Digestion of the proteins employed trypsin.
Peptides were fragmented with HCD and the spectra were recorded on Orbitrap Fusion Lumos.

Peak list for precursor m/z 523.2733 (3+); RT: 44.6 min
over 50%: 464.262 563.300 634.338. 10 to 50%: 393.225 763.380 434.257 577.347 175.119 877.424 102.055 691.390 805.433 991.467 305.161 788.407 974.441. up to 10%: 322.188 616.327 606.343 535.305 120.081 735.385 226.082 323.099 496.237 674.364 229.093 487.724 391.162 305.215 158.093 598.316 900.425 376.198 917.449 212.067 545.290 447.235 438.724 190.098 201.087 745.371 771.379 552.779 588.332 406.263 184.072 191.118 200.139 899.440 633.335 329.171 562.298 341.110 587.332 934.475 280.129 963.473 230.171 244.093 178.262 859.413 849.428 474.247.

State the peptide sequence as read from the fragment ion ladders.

Converting the precursor at m/z 523.2733 (3+) to neutral mass gives 1566.798 Da.

y series, reading in from the C-terminus, initial value water plus a proton (19.018):
y1 175.119: +156.101 = R
y2 322.188: +147.069 = F
y3 393.225: +71.037 = A
y4 464.262: +71.037 = A
y5 577.347: +113.085 = L/I
y6 691.390: +114.043 = N
y7 805.433: +114.043 = N
y8 934.475: +129.042 = E
MH+ minus the last y ion: 633.33 = an open gap

With a proton (1.007) as the starting point, the b ladder from the N-terminus reads:
b1 434.257: +433.250 = E with the terminal +304.21
b2 563.300: +129.043 = E
b3 634.338: +71.038 = A
b4 763.380: +129.042 = E
b5 877.424: +114.044 = N
b6 991.467: +114.043 = N

The assignment is (+304.21)-EEAENNLAAFR, and calculation gives its mass as 1566.796 Da. The masses do not tell L from I, so that choice is not read from the ladders.

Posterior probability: 0.99
Fragment annotation:
ion	m/z
y1+	175.119
y2+	322.188
y3+	393.225
y4+	464.262
y5+	577.347
y6+	691.390
y7+	805.433
y8+	934.475
b1+	434.257
b2+	563.300
b3+	634.338
b4+	763.380
b5+	877.424
b6+	991.467
y1-NH3+	158.093
y2-NH3+	305.161
y3-NH3+	376.198
y4-NH3+	447.235
y6-NH3+	674.364
y7-NH3+	788.407
y8-NH3+	917.449
b2-H2O+	545.290
b3-H2O+	616.327
b4-H2O+	745.371
b5-H2O+	859.413
b6-NH3+	974.441
a1+	406.263
a2+	535.305
a3+	606.343
a4+	735.385
a5+	849.428
a6+	963.473
int EA	201.087
int EN-H2O	226.082
int NN	229.093
int EN	244.093
immonium E	102.055
immonium F	120.081
cleaved tag	305.215